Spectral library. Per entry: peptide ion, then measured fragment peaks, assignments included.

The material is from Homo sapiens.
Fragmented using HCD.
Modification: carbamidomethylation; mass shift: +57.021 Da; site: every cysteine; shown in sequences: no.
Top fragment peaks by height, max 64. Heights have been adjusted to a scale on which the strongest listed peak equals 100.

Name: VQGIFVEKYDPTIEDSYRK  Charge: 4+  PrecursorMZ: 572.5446
```
159.092[11%]
171.113[26%]
175.119[14%]
177.102[23%]
181.097[9%]
186.087[15%]
194.081[15%]
199.107[11%]
201.123[10%]
211.108[24%] "b2-NH3"
215.139[11%]
219.149[22%]
228.134[36%] "b2"
240.134[27%]
246.180[17%]
247.107[23%]
247.144[11%]
258.144[16%]
265.118[39%]
285.156[16%] "b3"
299.171[15%] "internal QGI"
318.182[13%] "internal GIF"
343.196[16%]
360.225[12%] "internal IFV"
390.187[14%] "y6-H2O++"
407.195[15%] "internal KYD"
429.213[11%]
507.765[13%]
536.234[15%] "internal EKYD"
540.241[14%]
553.308[47%] "y4"
554.781[29%] "y9++"
555.275[14%]
563.280[48%]
564.273[15%]
623.806[12%]
624.307[17%]
635.300[10%]
668.335[61%] "y5"
687.421[12%]
723.398[21%]
757.876[12%] "y12++"
779.368[17%] "y6-H2O"
782.369[30%]
797.377[100%] "y6"
822.396[11%] "y13++"
846.455[15%]
851.457[22%]
880.374[12%]
898.390[26%]
910.460[38%] "y7"
952.472[22%]
953.463[10%]
962.458[9%]
969.460[18%]
980.455[16%]
997.460[10%]
1011.507[21%] "y8"
1031.534[9%]
1063.502[14%]
1090.553[11%] "y9-H2O"
1108.560[51%] "y9"
1223.595[19%] "y10"
1386.641[14%] "y11"
```
P(correct): 0.99

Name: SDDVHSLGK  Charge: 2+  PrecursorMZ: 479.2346
```
110.071[23%] "imm H"
115.050[8%]
129.102[33%] "y1-H2O"
130.086[15%] "y1-NH3"
131.082[9%]
147.112[20%] "y1"
157.060[40%]
175.071[36%] "a2"
186.123[14%] "y2-H2O"
187.107[15%] "y2-NH3"
203.066[55%] "b2"
204.134[48%] "y2"
225.098[13%] "internal HS"
231.060[4%] "internal DD"
237.134[7%] "internal VH"
246.107[6%]
271.157[14%] "y5++"
300.081[7%] "b3-H2O"
317.218[20%] "y3"
318.092[97%] "b3"
320.692[17%] "y6++"
324.165[4%] "internal VHS"
338.182[6%] "internal HSL"
352.162[9%] "internal DVH"
369.201[5%] "y7-H2O++"
369.694[4%] "y7-NH3++"
371.155[7%]
378.205[43%] "y7++"
389.166[12%] "a4"
395.203[8%] "internal HSLG"
404.249[67%] "y4"
413.212[4%]
417.160[4%] "b4"
421.183[6%]
435.718[32%] "y8++"
435.956[6%]
439.191[11%] "internal DVHS"
454.972[39%]
455.963[6%]
461.722[4%]
464.962[11%]
465.953[17%]
470.230[31%] "prec-H2O++"
490.958[8%]
523.298[21%] "y5-H2O"
524.294[6%]
526.224[13%] "a5"
534.267[10%]
536.208[5%] "b5-H2O"
541.309[100%] "y5"
552.276[4%]
554.219[22%] "b5"
609.300[6%]
623.241[12%] "b6-H2O"
640.377[32%] "y6"
641.250[15%] "b6"
736.324[13%] "b7-H2O"
754.334[5%] "b7"
755.405[62%] "y7"
793.349[5%] "b8-H2O"
811.355[14%] "b8"
829.367[6%]
870.436[13%] "y8"
880.413[6%]
```
P(correct): 0.99

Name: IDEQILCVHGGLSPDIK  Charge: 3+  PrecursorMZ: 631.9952
```
132.102[11%]
136.075[23%]
147.112[45%] "y1"
159.076[10%]
159.112[13%]
169.097[9%]
171.149[15%]
175.119[14%]
183.113[16%]
185.056[9%]
185.164[12%]
186.088[10%]
187.071[11%]
187.107[42%]
190.053[12%]
197.129[11%]
199.144[15%]
199.180[21%]
201.086[22%]
201.123[50%] "a2"
213.086[15%]
213.160[12%]
215.103[34%]
215.138[13%]
217.082[13%]
227.174[9%]
229.118[44%] "b2"
240.097[17%]
243.133[11%]
244.093[10%]
245.076[15%]
247.128[22%]
258.108[18%]
260.196[54%] "y2"
268.165[100%]
274.123[16%]
282.180[21%]
283.140[9%]
285.154[18%]
286.178[60%]
300.191[10%]
314.171[14%]
346.195[15%]
357.248[20%]
373.135[24%] "internal DEQ"
383.191[10%]
385.246[15%]
401.203[16%]
462.249[15%] "y9++"
472.277[21%] "y4"
486.218[13%] "b4"
559.310[9%] "y5"
591.801[10%] "y11++"
648.342[17%] "y12++"
664.305[13%]
713.416[12%]
786.431[26%] "y8"
920.450[9%]
923.507[20%]
924.488[11%]
1022.594[13%]
1036.484[17%]
1051.489[11%]
1182.589[11%] "y11"
```
P(correct): 0.99

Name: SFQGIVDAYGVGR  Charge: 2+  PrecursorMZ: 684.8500
```
101.071[38%] "imm Q"
110.071[9%]
120.081[35%] "imm F"
129.102[13%]
136.076[7%] "imm Y"
143.118[3%]
147.113[5%]
158.092[10%] "y1-NH3"
159.092[4%]
162.091[3%]
165.102[4%]
168.077[7%]
169.061[4%]
175.119[28%] "y1"
186.087[21%] "internal QG"
204.134[3%]
207.113[100%] "a2"
214.118[4%] "internal GVG"
215.114[6%] "y2-NH3"
215.139[4%]
232.140[12%] "y2"
235.108[20%] "b2"
252.134[5%]
253.166[4%]
254.150[8%]
271.176[5%]
276.135[7%] "internal FQ"
281.160[3%]
282.145[4%]
285.156[4%]
286.139[4%] "internal VDA"
293.087[4%]
294.181[4%]
299.171[12%] "internal QGI"
314.183[3%] "y3-NH3"
325.186[3%]
327.202[4%]
331.209[4%] "y3"
333.156[5%] "internal FQG"
345.156[4%] "b3-H2O"
353.218[5%]
361.150[14%]
363.166[7%] "b3"
371.204[5%] "y4-NH3"
375.167[3%]
381.213[5%]
388.230[15%] "y4"
402.175[4%] "b4-H2O"
407.156[5%] "internal DAYG"
420.188[16%] "b4"
495.255[3%] "y10-NH3++"
534.265[4%] "y5-NH3"
551.294[15%] "y5"
622.330[78%] "y6"
642.372[6%]
642.430[8%]
668.409[5%]
737.358[52%] "y7"
836.427[66%] "y8"
949.507[14%] "y9"
1006.532[65%] "y10"
1116.572[4%] "y11-H2O"
1117.563[10%] "y11-NH3"
1134.590[7%] "y11"
```
P(correct): 0.99

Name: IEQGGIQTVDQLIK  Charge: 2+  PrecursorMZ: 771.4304
```
110.072[24%]
120.081[58%]
129.066[13%]
129.102[37%] "y1-H2O"
130.086[30%] "y1-NH3"
136.075[38%]
143.117[31%]
147.076[14%]
147.113[53%] "y1"
175.119[18%]
185.165[35%]
186.086[26%] "internal QG"
201.123[14%] "internal TV"
213.160[23%]
215.139[100%] "a2"
228.133[14%] "internal GGI"
231.114[14%]
240.097[32%] "internal EQ-H2O"
242.150[21%] "internal IQ"
243.108[25%] "internal QGG"
243.133[60%] "b2"
244.092[24%] "internal DQ"
258.110[23%] "internal EQ"
260.196[28%] "y2"
297.119[15%]
307.143[15%]
311.170[62%]
328.197[15%]
339.166[24%]
344.196[12%]
354.140[18%]
356.192[20%] "internal QGGI"
357.175[22%] "internal DQL"
373.280[20%] "y3"
439.231[16%]
441.207[13%]
444.207[16%] "internal QTVD"
467.226[18%] "b5-H2O"
484.308[16%] "y4-NH3"
485.238[21%] "b5"
501.339[33%] "y4"
512.279[16%]
522.262[13%]
540.273[19%]
557.294[16%]
568.272[13%]
616.367[50%] "y5"
641.360[33%] "y12-H2O++"
649.329[14%]
653.354[13%]
668.324[13%]
715.434[27%] "y6"
752.425[13%]
781.384[15%]
816.481[57%] "y7"
926.528[22%] "y8-H2O"
927.515[50%] "y8-NH3"
928.500[15%]
944.542[43%] "y8"
1067.531[17%]
1114.636[18%] "y10"
1171.669[61%] "y11"
1282.695[27%] "y12-NH3"
1299.685[14%]
```
P(correct): 0.99